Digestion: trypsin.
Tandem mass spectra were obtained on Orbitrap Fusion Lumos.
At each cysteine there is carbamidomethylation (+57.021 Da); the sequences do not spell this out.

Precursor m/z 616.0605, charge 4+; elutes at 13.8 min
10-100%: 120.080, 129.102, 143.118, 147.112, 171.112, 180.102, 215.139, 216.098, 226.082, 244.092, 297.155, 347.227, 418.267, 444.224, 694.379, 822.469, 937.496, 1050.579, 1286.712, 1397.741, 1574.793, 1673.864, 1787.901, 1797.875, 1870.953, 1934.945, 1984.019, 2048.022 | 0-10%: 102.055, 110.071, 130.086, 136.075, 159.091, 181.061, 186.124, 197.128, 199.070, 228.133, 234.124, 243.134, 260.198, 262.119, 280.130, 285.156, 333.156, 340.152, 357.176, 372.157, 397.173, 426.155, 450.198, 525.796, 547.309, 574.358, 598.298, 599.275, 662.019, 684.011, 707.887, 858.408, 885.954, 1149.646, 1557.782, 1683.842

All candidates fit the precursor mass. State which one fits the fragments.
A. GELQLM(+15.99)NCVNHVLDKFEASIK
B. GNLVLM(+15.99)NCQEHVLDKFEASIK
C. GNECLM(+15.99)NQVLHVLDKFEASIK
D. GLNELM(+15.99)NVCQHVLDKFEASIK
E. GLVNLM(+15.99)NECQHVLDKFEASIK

Selected: D, GLNELM(+15.99)NVCQHVLDKFEASIK. Matched b and y ions: 12 for A, 13 for B, 12 for C, 20 for D and 15 for E.

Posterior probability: 99%
Peak assignments:
- 147.112: y(1)
- 260.198: y(2)
- 347.227: y(3)
- 418.267: y(4)
- 547.309: y(5)
- 694.379: y(6)
- 822.469: y(7)
- 937.496: y(8)
- 1050.579: y(9)
- 525.796: y(9)(2+)
- 1149.646: y(10)
- 1286.712: y(11)
- 707.887: y(12)(2+)
- 1574.793: y(13)
- 1673.864: y(14)
- 1787.901: y(15)
- 1934.945: y(16)
- 2048.022: y(17)
- 171.112: b(2)
- 285.156: b(3)
- 129.102: y(1)-H2O
- 130.086: y(1)-NH3
- 1397.741: y(12)-NH3
- 1557.782: y(13)-NH3
- 885.954: y(15)-NH3(2+)
- 1870.953: y(16)-CH4SO
- 1984.019: y(17)-CH4SO
- 397.173: b(4)-NH3
- 143.118: a(2)
- 215.139: EL-CO internal
- 216.098: NE-CO internal
- 226.082: NE-H2O internal
- 228.133: LN internal
- 243.134: EL internal
- 244.092: NE internal
- 357.176: LNE internal
- 426.155: CQH internal
- 102.055: imm. E
- 110.071: imm. H
- 120.080: imm. F